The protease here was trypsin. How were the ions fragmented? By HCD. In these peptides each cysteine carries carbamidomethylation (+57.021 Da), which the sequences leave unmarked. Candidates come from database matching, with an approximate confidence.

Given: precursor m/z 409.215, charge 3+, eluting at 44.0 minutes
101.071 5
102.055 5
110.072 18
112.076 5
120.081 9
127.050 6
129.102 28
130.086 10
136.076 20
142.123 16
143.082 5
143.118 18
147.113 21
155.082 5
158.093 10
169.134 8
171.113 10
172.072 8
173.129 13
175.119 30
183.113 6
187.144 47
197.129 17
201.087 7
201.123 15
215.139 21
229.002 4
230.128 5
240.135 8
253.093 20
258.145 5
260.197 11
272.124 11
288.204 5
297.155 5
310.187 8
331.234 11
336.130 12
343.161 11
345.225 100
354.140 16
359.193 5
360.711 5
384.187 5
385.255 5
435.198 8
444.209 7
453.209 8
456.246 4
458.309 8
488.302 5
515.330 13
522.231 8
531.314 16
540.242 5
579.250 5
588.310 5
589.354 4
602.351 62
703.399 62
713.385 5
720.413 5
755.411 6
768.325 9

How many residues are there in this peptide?
12 amino acid residues.

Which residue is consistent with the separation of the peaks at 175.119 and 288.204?
They sit 113.085 apart, and that matches leucine or isoleucine (L/I) (residue mass 113.084).

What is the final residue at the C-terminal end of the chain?
R (arginine).

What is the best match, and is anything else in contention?
#1 DHTVSGNGLGIR - 0.99

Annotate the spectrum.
{"345.23": "y3", "175.12": "y1", "253.09": "b2", "110.07": "immonium H", "354.14": "b3", "515.33": "y5", "336.13": "b3-H2O", "158.09": "y1-NH3", "768.33": "b8", "522.23": "b5-H2O", "458.31": "y4", "435.20": "b4-H2O", "453.21": "b4", "127.05": "b2++", "755.41": "y8-H2O", "540.24": "b5", "579.25": "b6-H2O", "288.20": "y2"}

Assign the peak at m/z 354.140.
That peak, m/z 354.140, is b3: the first 3 residues (DHT), charge 1+.

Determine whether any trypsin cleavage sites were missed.
No site was missed.

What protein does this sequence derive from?
Protein piccolo (PCLO, Q9Y6V0), residues 4505 to 4516.

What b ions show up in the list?
b2, b3, b4, b5 and b8.